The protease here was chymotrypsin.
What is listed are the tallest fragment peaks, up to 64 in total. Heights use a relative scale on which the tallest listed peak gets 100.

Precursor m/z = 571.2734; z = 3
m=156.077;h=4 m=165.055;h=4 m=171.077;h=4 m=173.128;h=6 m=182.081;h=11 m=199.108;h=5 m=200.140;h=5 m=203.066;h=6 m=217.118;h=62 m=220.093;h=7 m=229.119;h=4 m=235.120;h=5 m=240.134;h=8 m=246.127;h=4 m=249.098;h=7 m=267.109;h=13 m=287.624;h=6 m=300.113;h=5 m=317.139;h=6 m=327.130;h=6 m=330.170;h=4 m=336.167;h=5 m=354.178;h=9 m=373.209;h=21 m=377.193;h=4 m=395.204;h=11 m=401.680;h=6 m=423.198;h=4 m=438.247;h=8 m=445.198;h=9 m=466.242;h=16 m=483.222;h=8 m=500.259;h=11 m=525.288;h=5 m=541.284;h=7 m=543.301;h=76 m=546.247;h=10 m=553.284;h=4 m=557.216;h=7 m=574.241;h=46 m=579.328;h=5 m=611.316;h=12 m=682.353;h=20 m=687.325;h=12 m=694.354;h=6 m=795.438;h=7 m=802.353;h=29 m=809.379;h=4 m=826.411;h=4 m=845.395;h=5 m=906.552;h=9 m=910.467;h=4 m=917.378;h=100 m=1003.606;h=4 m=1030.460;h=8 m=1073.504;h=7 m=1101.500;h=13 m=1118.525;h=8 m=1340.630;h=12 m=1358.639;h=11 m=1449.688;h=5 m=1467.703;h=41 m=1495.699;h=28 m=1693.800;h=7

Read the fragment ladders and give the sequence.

Since the precursor at m/z 571.2734 has charge 3+, its neutral mass is 1710.798 Da.

Starting from water plus a proton (19.018), the y series reads from the C-terminus:
y2 217.118: +198.100 = a gap (could be P + T, in either order)
y3 354.178: +137.060 = H
y4 483.222: +129.044 = E
y5 611.316: +128.094 = K
y6 682.353: +71.037 = A
y7 795.438: +113.085 = L/I
y8 910.467: +115.029 = D
From the final y ion to the whole peptide (MH+): 801.34 = a gap of unknown composition

Start at 1.007 (a proton) and follow the b series from the N-terminus:
b2 317.139: +316.132 = a gap (could be C(+57.02) + R, in either order)
b3 445.198: +128.059 = Q
b4 574.241: +129.043 = E
b5 687.325: +113.084 = L/I
b6 802.353: +115.028 = D
b7 917.378: +115.025 = D
b8 1030.460: +113.082 = L/I
b9 1101.500: +71.040 = A
b11 1358.639: +257.139 = a gap (could be E + K, or R + T, in either order)
b12 1495.699: +137.060 = H
The whole peptide (MH+ - H2O) lies 198.10 above the last b ion, matching a gap (could be P + T, in either order)

The steps fix [316.132 Da]QELDDLAKEH[198.100 Da], where a mass stands for residues that they leave open. Any L could be I.

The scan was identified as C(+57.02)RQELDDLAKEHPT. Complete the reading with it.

The gap of 316.132 is C(+57.02)R, calculated 316.132.
The gap of 198.100 is PT, calculated 198.100.
Total: 1710.800 Da calculated, 1710.798 Da from the precursor.

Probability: 0.99
Ion assignments: 199.11: y2-18, 200.14: internal-AK, 217.12: y2, 229.12: internal-LD, 235.12: internal-HP, 249.10: internal-EH-18, 267.11: internal-EH, 287.62: b4^2+, 300.11: b2-17, 317.14: b2, 336.17: y3-18, 354.18: y3, 377.19: internal-KEH-18, 395.20: internal-KEH, 401.68: b6^2+, 445.20: b3, 466.24: internal-AKEH, 483.22: y4, 546.25: a4, 557.22: b4-17, 574.24: b4, 611.32: y5, 682.35: y6, 687.33: b5, 795.44: y7, 802.35: b6, 910.47: y8, 917.38: b7, 1030.46: b8, 1073.50: a9, 1101.50: b9, 1340.63: b11-18, 1358.64: b11, 1467.70: a12, 1495.70: b12